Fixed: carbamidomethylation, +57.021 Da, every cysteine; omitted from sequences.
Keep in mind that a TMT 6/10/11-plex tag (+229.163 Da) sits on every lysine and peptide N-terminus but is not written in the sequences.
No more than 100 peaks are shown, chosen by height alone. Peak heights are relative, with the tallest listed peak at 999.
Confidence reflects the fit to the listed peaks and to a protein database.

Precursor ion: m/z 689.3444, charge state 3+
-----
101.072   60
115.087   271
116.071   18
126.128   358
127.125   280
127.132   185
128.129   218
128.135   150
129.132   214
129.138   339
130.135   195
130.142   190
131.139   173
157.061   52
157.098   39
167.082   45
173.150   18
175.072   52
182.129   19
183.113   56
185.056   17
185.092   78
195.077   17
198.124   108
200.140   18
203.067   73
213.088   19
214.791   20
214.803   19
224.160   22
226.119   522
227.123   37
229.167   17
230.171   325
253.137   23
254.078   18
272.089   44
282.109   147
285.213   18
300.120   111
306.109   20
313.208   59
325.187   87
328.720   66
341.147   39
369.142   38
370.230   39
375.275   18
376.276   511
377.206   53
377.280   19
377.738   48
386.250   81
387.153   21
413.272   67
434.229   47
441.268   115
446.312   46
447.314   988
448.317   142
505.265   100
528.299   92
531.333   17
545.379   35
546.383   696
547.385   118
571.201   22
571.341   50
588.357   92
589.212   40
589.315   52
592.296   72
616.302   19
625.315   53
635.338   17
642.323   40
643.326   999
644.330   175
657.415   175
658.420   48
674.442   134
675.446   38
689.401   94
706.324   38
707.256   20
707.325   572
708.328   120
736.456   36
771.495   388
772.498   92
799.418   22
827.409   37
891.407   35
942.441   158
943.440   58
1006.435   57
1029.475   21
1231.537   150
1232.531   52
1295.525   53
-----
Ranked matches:
* M(+15.99)GASDPSDSSDPQVAK, 99%
Monoisotopic mass: 2065.0039 Da | Share of listed intensity explained: 88% | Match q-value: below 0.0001 | Protein: Titin (Ttn, A2ASS6) | Residues: 27952-27967 | Protein's organism: Mus musculus | Neutral mass: 2065.011 Da | Residues whose order the peaks leave open: P6-S7, S9-D11
Peak assignments: immonium Q (101.072), reporter (126.128), reporter (127.125), reporter (127.132), reporter (128.129), reporter (128.135), reporter (129.132), reporter (129.138), reporter (130.135), reporter (130.142), reporter (131.139), internal SS-H2O (157.061), internal PS-CO (157.098), internal PS-H2O (167.082), internal SS (175.072), internal SD-H2O (185.056), internal PS (185.092), internal PQ-CO (198.124), internal SD (203.067), internal DP (213.088), y2²⁺ (224.160), internal PQ (226.119), internal PQ M+1 (227.123), cleaved tag (230.171), internal SDP-H2O (282.109), internal SDP (300.120), internal PQV (325.187), internal DPQ (341.147), b2-CH4SO (370.230), y1 (376.276), b1 (377.206), y1 M+1 (377.280), y5-NH3²⁺ (377.738), y5²⁺ (386.250), internal SDPS (387.153), b2 (434.229), b3-CH4SO (441.268), y2 (447.314), y2 M+1 (448.317), b3 (505.265), b4-CH4SO (528.299), y3 (546.383), y3 M+1 (547.385), internal PSDSSD (589.212), b4 (592.296), b5-CH4SO (643.326), b5-CH4SO M+1 (644.330), y4-NH3 (657.415), y4-NH3 M+1 (658.420), y4 (674.442), y4 M+1 (675.446), b5 (707.325), b5 M+1 (708.328), y5 (771.495), y5 M+1 (772.498), b7-CH4SO (827.409), b7 (891.407), b8-CH4SO (942.441), b8-CH4SO M+1 (943.440), b8 (1006.435), b9-CH4SO (1029.475), b11-CH4SO (1231.537), b11-CH4SO M+1 (1232.531), b11 (1295.525)

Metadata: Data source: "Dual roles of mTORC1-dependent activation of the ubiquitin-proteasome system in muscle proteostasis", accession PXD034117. The material is from Mus musculus. The sample: material: skeletal muscle. Protease: trypsin. The mass spectrometer was Q Exactive HF.